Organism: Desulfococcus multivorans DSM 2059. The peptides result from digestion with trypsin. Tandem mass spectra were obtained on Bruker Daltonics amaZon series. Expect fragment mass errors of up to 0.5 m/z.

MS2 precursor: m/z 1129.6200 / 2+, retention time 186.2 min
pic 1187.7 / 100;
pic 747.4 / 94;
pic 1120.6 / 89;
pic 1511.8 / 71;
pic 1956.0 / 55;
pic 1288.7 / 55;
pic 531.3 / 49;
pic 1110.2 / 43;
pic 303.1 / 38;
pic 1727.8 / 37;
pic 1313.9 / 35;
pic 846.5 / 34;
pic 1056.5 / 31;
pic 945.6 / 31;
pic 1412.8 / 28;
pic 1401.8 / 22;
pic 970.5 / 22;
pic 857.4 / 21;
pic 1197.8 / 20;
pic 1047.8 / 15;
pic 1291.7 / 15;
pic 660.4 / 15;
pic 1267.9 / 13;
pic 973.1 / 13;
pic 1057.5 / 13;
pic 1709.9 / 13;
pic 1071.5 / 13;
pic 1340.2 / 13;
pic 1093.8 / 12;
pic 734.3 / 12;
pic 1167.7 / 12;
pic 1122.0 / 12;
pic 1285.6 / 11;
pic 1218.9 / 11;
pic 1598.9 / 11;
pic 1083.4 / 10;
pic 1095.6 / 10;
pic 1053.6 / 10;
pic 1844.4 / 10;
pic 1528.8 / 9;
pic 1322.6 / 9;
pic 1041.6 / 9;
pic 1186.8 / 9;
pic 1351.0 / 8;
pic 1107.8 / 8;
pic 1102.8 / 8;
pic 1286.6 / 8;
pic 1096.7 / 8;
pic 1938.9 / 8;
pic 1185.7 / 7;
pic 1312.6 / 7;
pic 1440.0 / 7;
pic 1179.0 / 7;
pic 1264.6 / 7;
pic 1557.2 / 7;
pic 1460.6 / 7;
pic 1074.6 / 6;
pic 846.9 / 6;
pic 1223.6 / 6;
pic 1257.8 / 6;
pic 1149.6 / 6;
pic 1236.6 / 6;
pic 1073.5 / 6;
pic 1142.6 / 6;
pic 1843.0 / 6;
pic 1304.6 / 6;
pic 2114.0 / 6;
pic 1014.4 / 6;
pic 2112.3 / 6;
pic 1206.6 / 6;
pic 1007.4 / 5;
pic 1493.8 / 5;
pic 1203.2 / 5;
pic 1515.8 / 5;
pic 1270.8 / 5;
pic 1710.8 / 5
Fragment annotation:
y3 +GVK 303.1
y5 +DI 531.3
y6 +E 660.4
y7 +S 747.4
y8 +V 846.5
y9 +V 945.6
y10 +Q 1073.5
y12 +GG 1187.7
y13 +T 1288.7
y14 +L 1401.8
b8 857.4
b9 +L 970.5
b10 +T 1071.5
b12 +GG 1185.7
b13 +Q 1313.9
b14 +V 1412.8
b15 +V 1511.8
b16 +S 1598.9
b17 +E 1727.8
b18 +D 1843.0
b19 +I 1956.0
b21 +GV 2112.3
y13-H2O 1270.8
b10-H2O 1053.6
b12-H2O 1167.7
b15-H2O 1493.8
b17-H2O 1709.9
b19-NH3 1938.9
p-H2O++ 1120.6
Candidate: AMLEDIAILTGGQVVSEDIGVK [99%]
PTMs: none
Formula: C98H168N24O34S
Matched intensity: 66%
Bond coverage: 12 of 21
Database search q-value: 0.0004